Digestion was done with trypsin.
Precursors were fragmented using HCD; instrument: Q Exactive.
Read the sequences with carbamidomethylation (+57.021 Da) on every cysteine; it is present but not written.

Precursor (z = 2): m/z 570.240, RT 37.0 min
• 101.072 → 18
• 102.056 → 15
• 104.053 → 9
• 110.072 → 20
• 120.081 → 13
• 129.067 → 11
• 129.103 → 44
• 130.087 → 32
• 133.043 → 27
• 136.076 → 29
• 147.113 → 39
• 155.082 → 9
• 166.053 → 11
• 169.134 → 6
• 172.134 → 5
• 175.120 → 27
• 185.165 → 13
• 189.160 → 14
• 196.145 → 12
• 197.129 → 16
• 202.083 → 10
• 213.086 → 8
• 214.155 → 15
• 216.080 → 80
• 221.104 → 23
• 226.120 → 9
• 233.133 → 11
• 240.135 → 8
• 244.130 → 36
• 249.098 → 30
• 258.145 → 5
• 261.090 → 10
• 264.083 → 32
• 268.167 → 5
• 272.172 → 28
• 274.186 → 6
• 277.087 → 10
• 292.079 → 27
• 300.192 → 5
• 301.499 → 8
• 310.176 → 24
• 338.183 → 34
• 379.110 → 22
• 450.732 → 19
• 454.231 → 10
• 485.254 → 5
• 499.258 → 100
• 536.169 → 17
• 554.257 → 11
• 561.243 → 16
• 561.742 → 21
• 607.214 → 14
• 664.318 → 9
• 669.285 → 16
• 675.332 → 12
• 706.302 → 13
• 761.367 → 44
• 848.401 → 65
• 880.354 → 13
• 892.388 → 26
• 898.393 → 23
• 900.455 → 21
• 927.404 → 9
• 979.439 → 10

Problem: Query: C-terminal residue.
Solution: It is lysine (K).

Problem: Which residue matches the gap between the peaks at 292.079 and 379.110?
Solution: The step is 87.031; serine (S) has residue mass 87.032 and matches it.

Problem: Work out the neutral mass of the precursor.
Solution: 1138.465 Da, where the mass equals 2 times (m/z − 1.00728).

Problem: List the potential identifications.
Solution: CMSPDDSTVK
Confidence: 0.99

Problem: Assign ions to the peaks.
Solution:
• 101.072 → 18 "n/a"
• 102.056 → 15 "n/a"
• 104.053 → 9 "Imm-M"
• 110.072 → 20 "n/a"
• 120.081 → 13 "n/a"
• 129.067 → 11 "n/a"
• 129.103 → 44 "y1-18"
• 130.087 → 32 "y1-17"
• 133.043 → 27 "a1"
• 136.076 → 29 "n/a"
• 147.113 → 39 "y1"
• 155.082 → 9 "n/a"
• 166.053 → 11 "n/a"
• 169.134 → 6 "n/a"
• 172.134 → 5 "n/a"
• 175.120 → 27 "n/a"
• 185.165 → 13 "n/a"
• 189.160 → 14 "n/a"
• 196.145 → 12 "n/a"
• 197.129 → 16 "n/a"
• 202.083 → 10 "n/a"
• 213.086 → 8 "n/a"
• 214.155 → 15 "n/a"
• 216.080 → 80 "n/a"
• 221.104 → 23 "n/a"
• 226.120 → 9 "n/a"
• 233.133 → 11 "n/a"
• 240.135 → 8 "n/a"
• 244.130 → 36 "n/a"
• 249.098 → 30 "n/a"
• 258.145 → 5 "n/a"
• 261.090 → 10 "n/a"
• 264.083 → 32 "a2"
• 268.167 → 5 "n/a"
• 272.172 → 28 "n/a"
• 274.186 → 6 "n/a"
• 277.087 → 10 "n/a"
• 292.079 → 27 "b2"
• 300.192 → 5 "n/a"
• 301.499 → 8 "n/a"
• 310.176 → 24 "n/a"
• 338.183 → 34 "n/a"
• 379.110 → 22 "b3"
• 450.732 → 19 "n/a"
• 454.231 → 10 "n/a"
• 485.254 → 5 "n/a"
• 499.258 → 100 "n/a"
• 536.169 → 17 "n/a"
• 554.257 → 11 "n/a"
• 561.243 → 16 "n/a"
• 561.742 → 21 "n/a"
• 607.214 → 14 "n/a"
• 664.318 → 9 "y6"
• 669.285 → 16 "n/a"
• 675.332 → 12 "n/a"
• 706.302 → 13 "n/a"
• 761.367 → 44 "y7"
• 848.401 → 65 "y8"
• 880.354 → 13 "n/a"
• 892.388 → 26 "n/a"
• 898.393 → 23 "n/a"
• 900.455 → 21 "n/a"
• 927.404 → 9 "n/a"
• 979.439 → 10 "y9"

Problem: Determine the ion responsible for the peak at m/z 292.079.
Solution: Ion b2 is the peak at m/z 292.079: the first 2 residues (CM), charge 1+.

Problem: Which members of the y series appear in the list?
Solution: y1, y6, y7, y8 and y9.